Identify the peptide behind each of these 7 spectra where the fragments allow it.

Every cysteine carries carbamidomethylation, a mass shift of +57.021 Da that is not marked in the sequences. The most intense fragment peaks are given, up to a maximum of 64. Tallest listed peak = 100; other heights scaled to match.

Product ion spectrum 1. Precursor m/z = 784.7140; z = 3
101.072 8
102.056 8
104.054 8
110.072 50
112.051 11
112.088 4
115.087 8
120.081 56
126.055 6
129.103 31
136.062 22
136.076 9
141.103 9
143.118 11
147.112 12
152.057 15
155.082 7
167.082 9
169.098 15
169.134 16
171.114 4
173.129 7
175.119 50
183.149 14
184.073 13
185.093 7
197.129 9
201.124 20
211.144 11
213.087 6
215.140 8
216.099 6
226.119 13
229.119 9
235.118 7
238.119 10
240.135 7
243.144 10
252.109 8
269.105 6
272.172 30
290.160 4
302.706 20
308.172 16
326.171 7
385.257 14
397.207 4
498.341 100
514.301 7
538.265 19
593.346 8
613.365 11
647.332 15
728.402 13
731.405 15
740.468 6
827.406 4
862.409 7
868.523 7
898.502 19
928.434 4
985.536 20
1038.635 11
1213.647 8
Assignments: y4 = 498.341, y1 = 175.119, y9 = 985.536, y8 = 898.502, b2-NH3 = 226.119, y6 = 728.402, y5 = 613.365, b2 = 243.144, b6-H3PO4 = 593.346, y11 = 1213.647, internal-DPL = 326.171, imm(R-NH3) = 112.088, b9-H3PO4 = 928.434, internal-PALD = 397.207
Match: NKS[+79.9663]PLAS[+79.9663]PALDLSGLDDPLIR (99%)

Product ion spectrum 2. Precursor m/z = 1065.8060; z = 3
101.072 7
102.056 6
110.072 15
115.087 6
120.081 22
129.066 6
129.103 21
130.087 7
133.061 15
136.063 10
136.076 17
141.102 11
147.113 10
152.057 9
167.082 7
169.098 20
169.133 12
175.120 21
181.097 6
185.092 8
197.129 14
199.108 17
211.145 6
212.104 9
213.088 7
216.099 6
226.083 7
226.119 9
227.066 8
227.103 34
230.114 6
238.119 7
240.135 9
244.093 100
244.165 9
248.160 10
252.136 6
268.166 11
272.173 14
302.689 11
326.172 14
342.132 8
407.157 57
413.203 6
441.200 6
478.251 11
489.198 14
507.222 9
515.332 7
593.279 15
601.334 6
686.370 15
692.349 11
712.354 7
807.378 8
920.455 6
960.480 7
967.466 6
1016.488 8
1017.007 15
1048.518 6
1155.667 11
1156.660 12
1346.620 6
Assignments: b2 = 244.093, b3 = 407.157, imm(F) = 120.081, y1-H2O = 129.103, imm(Y) = 136.076, y5 = 593.279, internal-VPE = 326.172, b4-NH3 = 489.198, y4 = 478.251, y6 = 692.349, y1 = 147.113, y2 = 248.160, y7 = 807.378, b2-NH3 = 227.066, b2-H2O = 226.083, y1-NH3 = 130.087, imm(Q) = 101.072, imm(E) = 102.056, a2 = 216.099, b12-H3PO4 = 1346.620, y8 = 920.455, y9 = 1048.518
Match: DQYVPEVS[+79.9663]ALDFTQNSESGQLDVDTETK (45%) or DQYVPEVSALDFTQNSES[+79.9663]GQLDVDTETK (25%) or DQYVPEVSALDFTQNS[+79.9663]ESGQLDVDTETK (15%)

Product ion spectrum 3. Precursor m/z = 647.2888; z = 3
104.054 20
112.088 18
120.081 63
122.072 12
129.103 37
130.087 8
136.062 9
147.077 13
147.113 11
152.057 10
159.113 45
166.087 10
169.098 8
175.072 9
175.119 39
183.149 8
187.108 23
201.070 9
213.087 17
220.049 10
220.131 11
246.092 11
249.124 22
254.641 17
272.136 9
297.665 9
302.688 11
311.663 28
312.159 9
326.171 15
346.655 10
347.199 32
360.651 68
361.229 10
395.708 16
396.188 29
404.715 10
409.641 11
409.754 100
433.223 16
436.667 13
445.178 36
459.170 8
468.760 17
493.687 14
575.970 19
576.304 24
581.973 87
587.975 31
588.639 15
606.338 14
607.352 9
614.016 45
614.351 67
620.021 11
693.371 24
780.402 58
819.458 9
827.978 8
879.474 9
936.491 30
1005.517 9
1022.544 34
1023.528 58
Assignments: b6-H3PO4 2+ = 360.651, imm(F) = 120.081, y10 = 1023.528, y7 = 780.402, y1 = 175.119, y9 = 936.491, y6 = 693.371, imm(R-NH3) = 112.088, b8-H2O 2+ = 493.687, y5 = 606.338, b6 2+ = 409.641, b4-H3PO4 2+ = 220.131, y10-H2O = 1005.517, y2-NH3 = 272.136, y8 = 879.474, b7 2+ = 459.170
Match: RRGS[+79.9663]S[+79.9663]NVSGVSSGFLNR (99%)

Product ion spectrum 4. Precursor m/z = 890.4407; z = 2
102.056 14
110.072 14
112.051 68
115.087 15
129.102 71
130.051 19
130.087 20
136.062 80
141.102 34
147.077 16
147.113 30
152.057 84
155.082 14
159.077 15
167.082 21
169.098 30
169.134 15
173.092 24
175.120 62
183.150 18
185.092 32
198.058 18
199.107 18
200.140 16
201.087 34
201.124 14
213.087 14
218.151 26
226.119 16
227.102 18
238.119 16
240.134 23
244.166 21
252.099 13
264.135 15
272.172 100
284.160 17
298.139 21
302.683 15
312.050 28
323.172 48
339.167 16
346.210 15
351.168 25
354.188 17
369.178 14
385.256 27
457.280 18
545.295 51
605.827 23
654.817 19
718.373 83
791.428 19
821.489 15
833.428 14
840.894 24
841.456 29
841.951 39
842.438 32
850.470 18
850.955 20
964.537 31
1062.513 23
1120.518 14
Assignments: y8 = 718.373, y1-H2O = 129.102, prec-H3PO4 2+ M+1 = 841.951, b10-H3PO4 = 964.537, y1 = 147.113, prec-H3PO4 2+ = 841.456, y2 = 218.151, b10 = 1062.513, y1-NH3 = 130.087, b4-H3PO4 = 354.188, y2-H2O = 200.140, y4 = 346.210, y2-NH3 = 201.124, y16 2+ = 833.428
Match: GGRT[+79.9663]AAQNIIPSSTGAAK (90%)

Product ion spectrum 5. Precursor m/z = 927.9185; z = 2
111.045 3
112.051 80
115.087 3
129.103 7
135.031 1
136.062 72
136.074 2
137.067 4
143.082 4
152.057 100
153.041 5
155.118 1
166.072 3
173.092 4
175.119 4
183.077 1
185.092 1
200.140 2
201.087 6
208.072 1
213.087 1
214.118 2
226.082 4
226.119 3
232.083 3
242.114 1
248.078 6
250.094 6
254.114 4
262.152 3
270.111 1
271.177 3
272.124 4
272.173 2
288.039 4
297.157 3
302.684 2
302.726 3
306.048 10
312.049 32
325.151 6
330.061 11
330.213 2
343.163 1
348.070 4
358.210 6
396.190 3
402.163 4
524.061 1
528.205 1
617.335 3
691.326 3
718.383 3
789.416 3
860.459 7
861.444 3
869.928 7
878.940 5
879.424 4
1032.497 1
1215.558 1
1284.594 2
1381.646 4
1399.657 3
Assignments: y9 = 860.459, b4 = 358.210, prec-H3PO4 2+ = 878.940, y1 = 175.119, y7 = 718.383, y15-H3PO4 = 1399.657, y6 = 617.335, y8 = 789.416, y2 = 262.152, b2 = 200.140, a4 = 330.213, y11 = 1032.497, y13-H3PO4 = 1215.558
Match: KASAPSS[+79.9663]NGDAATGANISR (55%) or KASAPS[+79.9663]SNGDAATGANISR (30%)

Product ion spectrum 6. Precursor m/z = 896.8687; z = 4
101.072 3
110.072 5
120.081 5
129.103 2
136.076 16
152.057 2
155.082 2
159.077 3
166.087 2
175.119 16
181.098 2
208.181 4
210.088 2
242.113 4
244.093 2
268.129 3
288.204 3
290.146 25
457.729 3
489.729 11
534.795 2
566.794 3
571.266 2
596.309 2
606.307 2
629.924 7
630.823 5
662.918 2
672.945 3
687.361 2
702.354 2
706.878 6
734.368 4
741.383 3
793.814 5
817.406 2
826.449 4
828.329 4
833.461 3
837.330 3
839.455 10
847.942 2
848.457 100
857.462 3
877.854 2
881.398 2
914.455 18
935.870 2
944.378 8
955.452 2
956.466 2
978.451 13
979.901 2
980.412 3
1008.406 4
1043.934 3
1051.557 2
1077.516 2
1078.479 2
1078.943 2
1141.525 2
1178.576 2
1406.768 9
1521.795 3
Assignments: y8-CH4SO = 914.455, y1 = 175.119, imm(Y) = 136.076, y8 = 978.451, y8 2+ = 489.729, b17-H3PO4 2+ = 944.378, imm(H) = 110.072, imm(F) = 120.081, b14-H3PO4 2+ = 793.814, b19-H3PO4 2+ = 1008.406, y6 = 734.368, y8-CH4SO 2+ = 457.729, y2 = 288.204, imm(Q) = 101.072, b15-H3PO4 2+ = 837.330, b20-H3PO4 2+ = 1043.934, internal-DAG = 244.093, y9-CH4SO = 1077.516, y9 = 1141.525, b18-H3PO4 2+ = 979.901, y10-CH4SO = 1178.576, b16 2+ = 935.870, y7-CH4SO = 817.406, y9 2+ = 571.266, y5 = 606.307, y7 = 881.398
Match: [+42.0106]-SAAHDDAQHEHT[+79.9663]FDSVDAGASATYPM[+15.9949]QCSALR (60%) or [+42.0106]-S[+79.9663]AAHDDAQHEHTFDSVDAGASATYPM[+15.9949]QCSALR (20%) or [+42.0106]-SAAHDDAQHEHTFDS[+79.9663]VDAGASATYPM[+15.9949]QCSALR (10%)

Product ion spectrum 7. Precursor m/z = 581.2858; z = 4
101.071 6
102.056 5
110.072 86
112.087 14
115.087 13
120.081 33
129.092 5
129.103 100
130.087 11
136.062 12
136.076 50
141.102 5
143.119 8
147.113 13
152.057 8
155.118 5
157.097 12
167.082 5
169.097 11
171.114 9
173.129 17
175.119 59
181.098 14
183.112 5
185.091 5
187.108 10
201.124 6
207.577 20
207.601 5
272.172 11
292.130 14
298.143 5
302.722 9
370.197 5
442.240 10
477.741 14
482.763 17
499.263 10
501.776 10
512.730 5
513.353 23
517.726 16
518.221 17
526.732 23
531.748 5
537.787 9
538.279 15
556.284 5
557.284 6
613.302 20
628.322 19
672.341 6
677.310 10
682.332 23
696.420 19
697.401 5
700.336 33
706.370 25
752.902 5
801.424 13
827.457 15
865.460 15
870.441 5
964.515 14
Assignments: internal-GV-CO = 129.103, imm(H) = 110.072, y1 = 175.119, imm(Y) = 136.076, b10 = 700.336, y12-H3PO4 2+ = 706.370, y4 = 513.353, b10-H2O = 682.332, b9 = 613.302, y10-H3PO4 2+ = 628.322, y6-H3PO4 = 696.420, internal-SL-CO = 173.129, y8-H3PO4 2+ = 482.763, y7-H3PO4 = 827.457, internal-YQ = 292.130, imm(R-NH3) = 112.087, y8-H3PO4 = 964.515, internal-GV = 157.097, b7 = 499.263, b6 = 442.240, y10 2+ = 677.310, internal-LG = 171.114, internal-LG-CO = 143.119, internal-SL = 201.124, a10 = 672.341, imm(Q) = 101.071, b12 = 870.441, y8 2+ = 531.748, b2-NH3 = 183.112, b8 = 556.284
Match: KAAGGGGGGSLGVYQHMNS[+79.9663]PLKR (99%)

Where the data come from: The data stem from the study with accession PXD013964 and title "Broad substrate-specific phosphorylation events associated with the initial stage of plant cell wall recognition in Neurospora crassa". Sampled organism(s): Neurospora crassa. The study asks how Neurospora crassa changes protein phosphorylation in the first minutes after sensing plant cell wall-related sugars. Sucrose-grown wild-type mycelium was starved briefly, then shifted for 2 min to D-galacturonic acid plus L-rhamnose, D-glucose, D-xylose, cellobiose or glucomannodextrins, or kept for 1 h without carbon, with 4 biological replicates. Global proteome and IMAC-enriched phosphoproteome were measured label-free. The digestion used trypsin. Note that the instrument was Q Exactive.